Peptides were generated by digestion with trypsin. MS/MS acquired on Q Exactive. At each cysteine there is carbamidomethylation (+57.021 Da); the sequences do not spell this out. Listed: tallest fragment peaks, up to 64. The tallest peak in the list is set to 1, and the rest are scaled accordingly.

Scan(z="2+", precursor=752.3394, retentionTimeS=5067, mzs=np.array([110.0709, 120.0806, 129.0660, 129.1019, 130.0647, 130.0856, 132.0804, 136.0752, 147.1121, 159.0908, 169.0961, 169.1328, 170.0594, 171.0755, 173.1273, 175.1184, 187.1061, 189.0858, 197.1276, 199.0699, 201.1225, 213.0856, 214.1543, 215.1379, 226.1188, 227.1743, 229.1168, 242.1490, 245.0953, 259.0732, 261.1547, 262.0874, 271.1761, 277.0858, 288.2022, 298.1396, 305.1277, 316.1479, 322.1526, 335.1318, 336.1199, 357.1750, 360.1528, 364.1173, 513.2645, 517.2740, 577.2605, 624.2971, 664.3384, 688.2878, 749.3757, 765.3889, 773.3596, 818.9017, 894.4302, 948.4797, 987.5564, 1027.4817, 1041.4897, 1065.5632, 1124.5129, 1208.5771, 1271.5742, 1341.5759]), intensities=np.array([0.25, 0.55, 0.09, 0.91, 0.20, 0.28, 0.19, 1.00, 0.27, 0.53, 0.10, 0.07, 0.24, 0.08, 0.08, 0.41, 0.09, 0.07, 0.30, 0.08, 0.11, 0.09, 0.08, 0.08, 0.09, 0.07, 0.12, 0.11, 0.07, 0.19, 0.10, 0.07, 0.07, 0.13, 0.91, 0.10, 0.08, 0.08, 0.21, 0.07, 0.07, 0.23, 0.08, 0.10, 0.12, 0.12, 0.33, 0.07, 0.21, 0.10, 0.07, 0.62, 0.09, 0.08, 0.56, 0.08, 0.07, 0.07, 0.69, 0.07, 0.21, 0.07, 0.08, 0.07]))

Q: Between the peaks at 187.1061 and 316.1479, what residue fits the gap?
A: Gap 129.0418: glutamate (E), residue mass 129.0426.

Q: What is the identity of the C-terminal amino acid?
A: R, arginine.

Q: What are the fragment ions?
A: 120.0806: Imm-F, 169.0961: b2-H2O+, 175.1184: y1+, 187.1061: b2+, 271.1761: y2-NH3+, 288.2022: y2+, 298.1396: b3-H2O+, 316.1479: b3+, 364.1173: int SEM[Oxidation], 517.2740: y4+, 664.3384: y5+, 765.3889: y6+, 894.4302: y7+, 1041.4897: y8+

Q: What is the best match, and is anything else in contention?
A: VSEM[Oxidation]FETFNDIR (firm)

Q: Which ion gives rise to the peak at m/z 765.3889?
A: The peak at m/z 765.3889 comes from y6+, that is, the last 6 residues (TFNDIR), charge 1+.

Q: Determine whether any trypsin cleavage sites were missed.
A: Zero missed sites.